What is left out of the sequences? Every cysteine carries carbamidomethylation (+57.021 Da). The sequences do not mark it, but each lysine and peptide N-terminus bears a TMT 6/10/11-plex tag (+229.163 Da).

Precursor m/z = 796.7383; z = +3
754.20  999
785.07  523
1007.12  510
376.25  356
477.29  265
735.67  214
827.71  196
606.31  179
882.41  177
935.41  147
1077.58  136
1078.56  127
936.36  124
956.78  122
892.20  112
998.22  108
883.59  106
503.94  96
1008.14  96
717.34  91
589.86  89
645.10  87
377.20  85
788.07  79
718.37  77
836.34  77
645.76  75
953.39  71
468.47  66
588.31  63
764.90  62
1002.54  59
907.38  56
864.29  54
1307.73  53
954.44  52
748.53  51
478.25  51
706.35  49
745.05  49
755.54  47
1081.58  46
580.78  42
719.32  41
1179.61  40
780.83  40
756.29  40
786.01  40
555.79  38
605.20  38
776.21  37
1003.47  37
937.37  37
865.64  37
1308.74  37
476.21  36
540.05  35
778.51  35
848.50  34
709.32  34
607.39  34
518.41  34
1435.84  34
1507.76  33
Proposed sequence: DYEAQVAATEQAFEETK [confident, 99%]
Modified residues: only the fixed ones | Mass error: +1.4 ppm | Explained intensity: 63% | Bonds covered: 12 of 16 | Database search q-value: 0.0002 | Protein match: Myosin-2 heavy chain (PAPYR_185, A0ABQ8UV24) | Neutral mass: 2387.193 Da | Residues whose order the peaks leave open: D1-Q5
Assigned peaks: 376.25 -> y1, 377.20 -> y1 iso1, 477.29 -> y2, 478.25 -> y2 iso1, 503.94 -> b7^2, 580.78 -> b9-18^2, 588.31 -> y3-18, 589.86 -> b9^2, 606.31 -> y3, 607.39 -> y3 iso1, 709.32 -> b11-18^2, 717.34 -> y4-18, 754.20 -> b12^2, 827.71 -> b13^2, 836.34 -> b5, 882.41 -> y5, 883.59 -> y5 iso1, 892.20 -> b14^2, 935.41 -> b6, 953.39 -> y6, 954.44 -> y6 iso1, 956.78 -> b15^2, 998.22 -> b16-18^2, 1007.12 -> b16^2, 1077.58 -> b8, 1081.58 -> y7, 1307.73 -> b10, 1308.74 -> b10 iso1

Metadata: Species of origin: Paratrimastix pyriformis. Experimental condition: material: cells; tmt channels: differential centrifugation subcellular fractions (LOPIT). Cleaved with trypsin. Data were collected with CID fragmentation on Orbitrap Fusion. MS2 resolution: low (0.5 m/z tolerance).